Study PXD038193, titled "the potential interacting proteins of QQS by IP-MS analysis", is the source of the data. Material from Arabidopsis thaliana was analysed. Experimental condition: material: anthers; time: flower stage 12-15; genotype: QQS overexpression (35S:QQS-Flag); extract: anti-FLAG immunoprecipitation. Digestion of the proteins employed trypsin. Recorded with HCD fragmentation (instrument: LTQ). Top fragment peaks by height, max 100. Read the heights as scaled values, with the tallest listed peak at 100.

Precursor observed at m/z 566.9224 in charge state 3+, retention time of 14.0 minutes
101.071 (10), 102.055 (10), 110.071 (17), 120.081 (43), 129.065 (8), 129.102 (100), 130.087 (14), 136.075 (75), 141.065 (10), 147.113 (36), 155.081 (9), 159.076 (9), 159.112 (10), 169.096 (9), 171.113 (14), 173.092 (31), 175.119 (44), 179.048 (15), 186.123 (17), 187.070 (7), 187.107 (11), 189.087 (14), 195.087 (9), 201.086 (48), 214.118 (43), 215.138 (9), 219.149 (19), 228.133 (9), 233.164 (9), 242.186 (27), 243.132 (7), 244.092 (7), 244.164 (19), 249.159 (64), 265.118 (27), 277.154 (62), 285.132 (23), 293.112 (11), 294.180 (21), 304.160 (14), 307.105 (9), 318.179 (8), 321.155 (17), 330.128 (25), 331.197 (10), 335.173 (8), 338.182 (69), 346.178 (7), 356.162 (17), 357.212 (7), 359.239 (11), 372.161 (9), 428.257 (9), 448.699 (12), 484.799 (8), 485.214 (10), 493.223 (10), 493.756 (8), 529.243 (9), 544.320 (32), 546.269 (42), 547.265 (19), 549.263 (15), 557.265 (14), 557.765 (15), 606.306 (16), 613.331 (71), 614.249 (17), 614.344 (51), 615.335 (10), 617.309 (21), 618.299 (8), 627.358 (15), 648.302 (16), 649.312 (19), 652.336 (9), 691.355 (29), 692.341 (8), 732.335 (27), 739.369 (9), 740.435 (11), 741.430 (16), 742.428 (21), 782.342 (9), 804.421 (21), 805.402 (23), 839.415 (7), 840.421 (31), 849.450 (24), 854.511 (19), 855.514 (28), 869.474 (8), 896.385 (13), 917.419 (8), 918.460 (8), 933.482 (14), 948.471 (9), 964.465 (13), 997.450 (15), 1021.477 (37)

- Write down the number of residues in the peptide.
  Its length is 17 residues.

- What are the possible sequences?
  AFHEEPAGGADAPNGMK
Estimated confidence: 0.99

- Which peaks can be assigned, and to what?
  102.055 [E immonium], 110.071 [H immonium], 120.081 [F immonium], 129.102 [y1-H2O], 130.087 [y1-NH3], 147.113 [y1], 335.173 [y3], 356.162 [b6++], 448.699 [b9++], 485.214 [b4], 529.243 [y5-NH3], 546.269 [y5], 614.249 [b5], 617.309 [y6], 732.335 [y7], 782.342 [b7], 896.385 [b9], 917.419 [y10]

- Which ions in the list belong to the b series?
  b4, b5, b6, b7 and b9.